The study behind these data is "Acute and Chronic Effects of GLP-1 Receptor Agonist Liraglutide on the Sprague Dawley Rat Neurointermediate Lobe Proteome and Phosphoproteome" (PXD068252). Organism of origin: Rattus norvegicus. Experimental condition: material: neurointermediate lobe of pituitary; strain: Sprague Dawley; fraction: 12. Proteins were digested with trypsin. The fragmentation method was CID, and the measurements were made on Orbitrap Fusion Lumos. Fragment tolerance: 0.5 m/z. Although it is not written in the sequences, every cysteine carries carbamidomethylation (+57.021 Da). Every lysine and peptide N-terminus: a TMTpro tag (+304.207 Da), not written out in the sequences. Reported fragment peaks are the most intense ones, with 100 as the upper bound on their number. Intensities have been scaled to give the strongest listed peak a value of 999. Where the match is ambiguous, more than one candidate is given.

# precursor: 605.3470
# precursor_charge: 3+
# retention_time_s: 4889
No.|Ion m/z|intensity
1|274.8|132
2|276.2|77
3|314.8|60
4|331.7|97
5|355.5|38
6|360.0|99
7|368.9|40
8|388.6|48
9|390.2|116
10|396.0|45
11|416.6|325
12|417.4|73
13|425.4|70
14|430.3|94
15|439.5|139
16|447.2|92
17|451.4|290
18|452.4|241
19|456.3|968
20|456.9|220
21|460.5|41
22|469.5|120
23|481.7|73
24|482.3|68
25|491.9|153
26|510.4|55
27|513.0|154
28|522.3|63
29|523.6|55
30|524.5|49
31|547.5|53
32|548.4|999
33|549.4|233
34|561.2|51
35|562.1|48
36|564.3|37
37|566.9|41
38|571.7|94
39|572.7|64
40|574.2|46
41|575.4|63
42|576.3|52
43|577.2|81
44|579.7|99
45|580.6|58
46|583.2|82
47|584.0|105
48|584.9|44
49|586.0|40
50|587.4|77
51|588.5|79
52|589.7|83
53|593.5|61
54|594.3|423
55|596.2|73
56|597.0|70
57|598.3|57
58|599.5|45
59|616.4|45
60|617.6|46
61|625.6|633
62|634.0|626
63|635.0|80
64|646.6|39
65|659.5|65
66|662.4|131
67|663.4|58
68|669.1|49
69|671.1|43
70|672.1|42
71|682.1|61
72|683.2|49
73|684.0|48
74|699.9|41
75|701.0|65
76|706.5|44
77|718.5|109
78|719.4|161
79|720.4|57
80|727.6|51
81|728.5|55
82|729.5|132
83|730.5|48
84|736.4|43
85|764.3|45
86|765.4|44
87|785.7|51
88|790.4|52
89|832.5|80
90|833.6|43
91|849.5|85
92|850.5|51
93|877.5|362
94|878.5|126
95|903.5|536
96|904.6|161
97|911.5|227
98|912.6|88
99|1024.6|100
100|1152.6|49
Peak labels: 548.4 (y2), 634.0 (b9++), 877.5 (b6), 451.4 (y1), 549.4 (y2 isotope), 513.0 (b7++), 439.5 (b6++), 274.8 (y2++), 662.4 (y3), 878.5 (b6 isotope), 469.5 (y5++), 1024.6 (b7), 331.7 (y3++), 430.3 (b6-H2O++), 790.4 (y4), 1152.6 (b8), 764.3 (b5)
Possible peptides: {"GVDSTIFQNPK": "firm, 99%"}
Modified residues: only the fixed ones | Formula: C69[13C]14H134N16[15N]4O24 | Bonds covered: 6 of 10 | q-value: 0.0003 | Neutral mass: 1813.019 Da | Residues the ladder does not order: G1-T5